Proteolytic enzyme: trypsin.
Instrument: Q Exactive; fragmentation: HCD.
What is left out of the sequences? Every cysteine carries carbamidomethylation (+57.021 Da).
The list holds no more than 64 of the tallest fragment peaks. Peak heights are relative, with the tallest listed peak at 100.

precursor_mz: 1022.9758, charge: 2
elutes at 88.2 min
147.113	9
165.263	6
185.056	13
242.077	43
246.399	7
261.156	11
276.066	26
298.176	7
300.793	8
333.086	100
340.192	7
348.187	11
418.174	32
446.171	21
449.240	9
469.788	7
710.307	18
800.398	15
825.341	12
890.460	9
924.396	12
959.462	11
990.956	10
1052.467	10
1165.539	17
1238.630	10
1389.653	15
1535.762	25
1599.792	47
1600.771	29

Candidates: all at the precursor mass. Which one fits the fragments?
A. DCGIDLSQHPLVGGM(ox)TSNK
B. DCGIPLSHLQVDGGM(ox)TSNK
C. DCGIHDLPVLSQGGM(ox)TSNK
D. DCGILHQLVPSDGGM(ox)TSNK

The answer is B, DCGIPLSHLQVDGGM(ox)TSNK. b and y ions that find a matching peak: 10 for A, 15 for B, 10 for C and 11 for D.

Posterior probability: 99%
Identified fragments:
mz,ion
333.086,b3
1599.792,y15
418.174,a4
276.066,b2
446.171,b4
710.307,y7
1165.539,y11
800.398,y15²⁺
1389.653,y13
825.341,y8
924.396,y9
261.156,y2
348.187,y3
1052.467,y10
147.113,y1
449.240,y4
298.176,int. PLS